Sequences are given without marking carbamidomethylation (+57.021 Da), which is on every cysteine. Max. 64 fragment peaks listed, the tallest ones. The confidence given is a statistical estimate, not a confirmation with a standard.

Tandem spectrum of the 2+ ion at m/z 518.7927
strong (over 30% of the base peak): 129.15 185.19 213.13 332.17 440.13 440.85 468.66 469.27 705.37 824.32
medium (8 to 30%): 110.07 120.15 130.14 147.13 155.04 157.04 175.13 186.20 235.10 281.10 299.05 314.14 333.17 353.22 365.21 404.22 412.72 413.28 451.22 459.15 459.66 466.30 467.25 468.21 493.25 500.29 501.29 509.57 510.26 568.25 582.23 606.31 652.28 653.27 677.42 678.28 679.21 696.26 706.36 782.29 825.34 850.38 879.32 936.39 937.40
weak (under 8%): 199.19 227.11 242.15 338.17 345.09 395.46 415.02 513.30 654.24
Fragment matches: imm H = 110.07; y1 = 120.15; a2 = 185.19; b2 = 213.13; y2 or y4(2+) = 235.10; y3 = 332.17; y7(2+) = 412.72; b4-H2O = 451.22; b4 or y4 = 469.27; y5 = 568.25; a6 = 677.42; y6 = 696.26; b6 = 705.37; b6 M+1 = 706.36; y7 = 824.32; y7 M+1 = 825.34; y8 = 937.40
Leading candidate: VLKQVHPDT, 99%
Formula: C46H77N13O14; Mass error: -0.4 ppm; Matched intensity: 39%; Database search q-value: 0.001; Observed mass: 1035.571 Da; Specificity: one end was not made by the enzyme; Order not fixed by the main ion series: V5-H6, P7-D8

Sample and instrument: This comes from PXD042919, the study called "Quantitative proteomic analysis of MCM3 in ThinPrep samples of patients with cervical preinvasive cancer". organism=Homo sapiens. Digest: trypsin. Fragment tolerance: 0.5 m/z.